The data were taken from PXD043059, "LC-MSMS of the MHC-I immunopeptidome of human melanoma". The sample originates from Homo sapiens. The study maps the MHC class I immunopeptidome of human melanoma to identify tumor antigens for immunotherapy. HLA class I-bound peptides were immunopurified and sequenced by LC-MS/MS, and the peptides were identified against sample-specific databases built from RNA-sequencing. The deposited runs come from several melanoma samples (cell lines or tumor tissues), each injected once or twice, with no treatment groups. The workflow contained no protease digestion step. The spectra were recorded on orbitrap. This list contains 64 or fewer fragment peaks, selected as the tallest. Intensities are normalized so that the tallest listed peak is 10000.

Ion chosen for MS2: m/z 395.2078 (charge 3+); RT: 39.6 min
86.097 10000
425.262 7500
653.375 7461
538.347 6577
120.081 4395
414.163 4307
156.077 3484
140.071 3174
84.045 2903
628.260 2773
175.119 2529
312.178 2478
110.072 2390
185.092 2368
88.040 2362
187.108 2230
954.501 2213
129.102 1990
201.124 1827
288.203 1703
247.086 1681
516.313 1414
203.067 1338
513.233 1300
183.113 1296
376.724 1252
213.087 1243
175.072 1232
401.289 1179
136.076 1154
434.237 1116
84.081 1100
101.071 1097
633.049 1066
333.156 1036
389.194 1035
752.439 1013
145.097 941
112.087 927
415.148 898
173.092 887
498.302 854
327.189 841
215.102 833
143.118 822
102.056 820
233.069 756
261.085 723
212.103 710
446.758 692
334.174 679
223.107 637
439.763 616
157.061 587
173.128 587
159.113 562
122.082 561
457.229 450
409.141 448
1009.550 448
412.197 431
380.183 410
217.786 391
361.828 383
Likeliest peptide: QTSDVDIIRH (high)
Theoretical neutral mass: 1182.5993 Da | Precursor error: +1.9 ppm | Share of listed intensity explained: 63% | Cleavages seen: 8 of 9 | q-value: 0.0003 | Source protein: Conserved oligomeric Golgi complex subunit 2 (COG2, Q14746) | Observed mass: 1182.602 Da | Order taken from the database: Q1-T2
Peaks accounted for: Imm-Q-NH3 at 84.045, Imm-L/I at 86.097, Imm-D at 88.040, a1 at 101.071, Imm-H at 110.072, Imm-R-NH3 at 112.087, y1 at 156.077, SD-CO internal at 175.072, DV-CO internal at 187.108, SD internal at 203.067, b2-H2O at 212.103, b2-NH3 at 213.087, DV internal at 215.102, y2 at 312.178, y5 2+ at 327.189, y6 2+ at 376.724, b4-H2O at 414.163, b4-NH3 at 415.148, y3 at 425.262, y7 2+ at 434.237, DIIR internal at 498.302, b5-H2O at 513.233, y4 at 538.347, b6-H2O at 628.260, y5 at 653.375, y6 at 752.439, y8 at 954.501